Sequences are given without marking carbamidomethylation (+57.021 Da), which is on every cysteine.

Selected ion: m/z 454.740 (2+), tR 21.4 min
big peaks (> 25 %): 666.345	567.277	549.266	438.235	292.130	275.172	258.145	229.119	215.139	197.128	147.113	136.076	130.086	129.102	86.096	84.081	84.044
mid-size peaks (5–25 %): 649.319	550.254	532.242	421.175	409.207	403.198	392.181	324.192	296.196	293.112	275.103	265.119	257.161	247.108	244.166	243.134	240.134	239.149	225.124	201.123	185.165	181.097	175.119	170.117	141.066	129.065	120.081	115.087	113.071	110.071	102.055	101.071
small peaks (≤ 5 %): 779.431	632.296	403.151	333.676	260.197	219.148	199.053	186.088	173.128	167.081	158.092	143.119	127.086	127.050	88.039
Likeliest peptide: ELVEYQK
Probability correct: 99%
Modifications: none | Calculated mass: 907.4651 Da | Share of listed intensity explained: 76% | Backbone bonds with an ion: 6 of 6 | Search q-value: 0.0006 | Source protein: Stress-response A/B barrel domain-containing protein (KIW84_040625, A0A9D4X7K7) | Location: 229-235 | Protein's organism: Pisum sativum | Measured neutral mass: 907.465 Da | Stretches of unproven order: none
Peak annotations: [(147.113, "y1"), (275.172, "y2"), (438.235, "y3"), (567.277, "y4"), (666.345, "y5"), (333.676, "y5²⁺"), (779.431, "y6"), (243.134, "b2"), (129.102, "y1-H2O"), (130.086, "y1-NH3"), (257.161, "y2-H2O"), (258.145, "y2-NH3"), (549.266, "y4-H2O"), (550.254, "y4-NH3"), (649.319, "y5-NH3"), (225.124, "b2-H2O"), (324.192, "b3-H2O"), (102.055, "a1"), (215.139, "a2"), (201.123, "int(VE-CO)"), (229.119, "int(VE)"), (265.119, "int(EY-CO)"), (275.103, "int(EY-H2O)"), (292.130, "int(YQ)"), (293.112, "int(EY)"), (392.181, "int(VEY)"), (421.175, "int(EYQ)"), (84.044, "imm E-H2O"), (84.081, "imm K-NH3"), (86.096, "imm L/I"), (101.071, "imm Q"), (136.076, "imm Y")]

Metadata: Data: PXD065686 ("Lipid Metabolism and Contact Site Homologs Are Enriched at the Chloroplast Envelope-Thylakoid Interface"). Sample species: Lathyrus oleraceus. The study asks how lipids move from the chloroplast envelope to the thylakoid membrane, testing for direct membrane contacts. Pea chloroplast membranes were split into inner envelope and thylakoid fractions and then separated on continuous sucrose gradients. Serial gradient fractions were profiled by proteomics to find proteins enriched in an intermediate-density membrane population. Recorded for this sample: material: chloroplast membrane fraction; extract: sucrose gradient membrane fraction, in-gel tryptic digest. The protease here was trypsin. Data were collected on Orbitrap Eclipse.